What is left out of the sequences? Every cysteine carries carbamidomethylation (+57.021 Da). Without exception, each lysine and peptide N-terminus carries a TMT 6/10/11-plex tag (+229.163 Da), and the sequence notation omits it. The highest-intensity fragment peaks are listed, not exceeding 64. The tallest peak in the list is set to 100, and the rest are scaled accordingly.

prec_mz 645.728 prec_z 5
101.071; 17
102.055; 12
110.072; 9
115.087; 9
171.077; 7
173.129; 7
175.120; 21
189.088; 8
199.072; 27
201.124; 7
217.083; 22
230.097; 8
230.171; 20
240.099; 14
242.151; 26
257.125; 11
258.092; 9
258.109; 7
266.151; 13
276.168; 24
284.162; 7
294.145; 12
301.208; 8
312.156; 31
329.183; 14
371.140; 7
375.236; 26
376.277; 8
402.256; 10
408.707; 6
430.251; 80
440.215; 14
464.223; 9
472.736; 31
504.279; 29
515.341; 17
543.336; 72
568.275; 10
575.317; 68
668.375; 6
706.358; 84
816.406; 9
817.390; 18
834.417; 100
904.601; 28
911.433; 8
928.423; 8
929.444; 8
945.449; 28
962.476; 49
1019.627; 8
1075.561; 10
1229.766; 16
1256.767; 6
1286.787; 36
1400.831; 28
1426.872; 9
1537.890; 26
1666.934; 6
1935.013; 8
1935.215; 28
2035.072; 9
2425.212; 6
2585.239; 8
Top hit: AEIPCEDEQEQEHNGPLDNKGK
Estimated confidence: very high
Modified residues: only the fixed ones; Elemental formula: C127[13C]12H221N34[15N]3O48S; Calculated monoisotopic mass: 3223.6024 Da; Explained intensity: 34%; Backbone bonds with an ion: 13 of 21; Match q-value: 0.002; Organism: Homo sapiens; Order not fixed by the main ion series: E6-Q11, P16-L17, N19-G21
Peaks accounted for: 376.277 = y(1) | 904.601 = y(4) | 1019.627 = y(5) | 1229.766 = y(7) | 1286.787 = y(8) | 1400.831 = y(9) | 1537.890 = y(10) | 1666.934 = y(11) | 2425.212 = y(17) | 2585.239 = y(18) | 301.208 = b(1) | 430.251 = b(2) | 543.336 = b(3) | 2035.072 = y(14)-NH3 | 402.256 = a(2) | 515.341 = a(3) | 440.215 = PLDN internal | 101.071 = imm. Q | 102.055 = imm. E | 110.072 = imm. H | 230.171 = tag ion

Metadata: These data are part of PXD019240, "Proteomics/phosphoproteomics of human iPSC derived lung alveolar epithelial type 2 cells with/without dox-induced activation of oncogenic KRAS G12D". The sample is from Homo sapiens. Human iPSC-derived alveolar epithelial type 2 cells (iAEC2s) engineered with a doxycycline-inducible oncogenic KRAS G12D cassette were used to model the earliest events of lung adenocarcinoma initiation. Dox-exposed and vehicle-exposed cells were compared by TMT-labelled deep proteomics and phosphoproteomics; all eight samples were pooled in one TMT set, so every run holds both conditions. Sample details: strain: iPSC line with NKX2-1 GFP and SFTPC tdTomato reporters; material: iPSC-derived alveolar epithelial type 2 cells; genotype: doxycycline-inducible KRAS G12D in AAVS1; extract: whole proteome; tmt mix: doxycycline vs vehicle. Protein digestion was performed with trypsin. Instrument of acquisition: Q Exactive HF-X. Fragment peaks have been charge-reduced to 1+ wherever their charge could be determined.